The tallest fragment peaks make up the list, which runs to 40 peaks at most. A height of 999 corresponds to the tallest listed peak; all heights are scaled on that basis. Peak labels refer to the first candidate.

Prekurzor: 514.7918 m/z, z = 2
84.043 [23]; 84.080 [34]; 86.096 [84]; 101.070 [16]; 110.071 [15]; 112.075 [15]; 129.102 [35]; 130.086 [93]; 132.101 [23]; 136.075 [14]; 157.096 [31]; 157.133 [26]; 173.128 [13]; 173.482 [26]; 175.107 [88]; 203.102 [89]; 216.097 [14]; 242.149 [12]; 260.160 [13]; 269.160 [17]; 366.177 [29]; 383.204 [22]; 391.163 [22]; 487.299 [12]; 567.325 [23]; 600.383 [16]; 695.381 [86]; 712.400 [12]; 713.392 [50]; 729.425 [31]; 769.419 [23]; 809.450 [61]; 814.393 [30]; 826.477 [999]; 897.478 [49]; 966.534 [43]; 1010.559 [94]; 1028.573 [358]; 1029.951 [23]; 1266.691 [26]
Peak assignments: 132.101 = y1, 260.160 = y2, 600.383 = y5, 729.425 = y6, 826.477 = y7, 203.102 = b2, 769.419 = b7, 897.478 = b8, 242.149 = y2-H2O, 712.400 = y6-NH3, 809.450 = y7-NH3, 175.107 = a2, 1028.573 = p, 383.204 = PER internal, 567.325 = PERIA internal, 695.381 = PERIAQ internal, 84.043 = imm(E-H2O), 86.096 = imm(L/I), 101.070 = imm(Q)
Ranking:
* TTPERIAQI | firm
PTMs: none; Elemental formula: C44H77N13O15; Calculated monoisotopic mass: 1027.5662 Da; Share of listed intensity explained: 75%; Backbone bonds with an ion: 5 of 8; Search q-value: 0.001; Protein: Far upstream element-binding protein 1 (FUBP1, Q96AE4); Location: 317-325; Observed mass: 1027.569 Da; Residues the ladder does not order: R5-A7

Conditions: Sample species: Homo sapiens. The sample: run type: fraction series; strain: SK-N-MC expressing HLA-A*02:01; material: cells; health: Ewing sarcoma; treatment: untreated; extract: HLA class I peptides (bb7.2 immunoprecipitation); fraction: 6. Sample preparation did not include digestion with a protease. What were the spectra measured on? Orbitrap Fusion.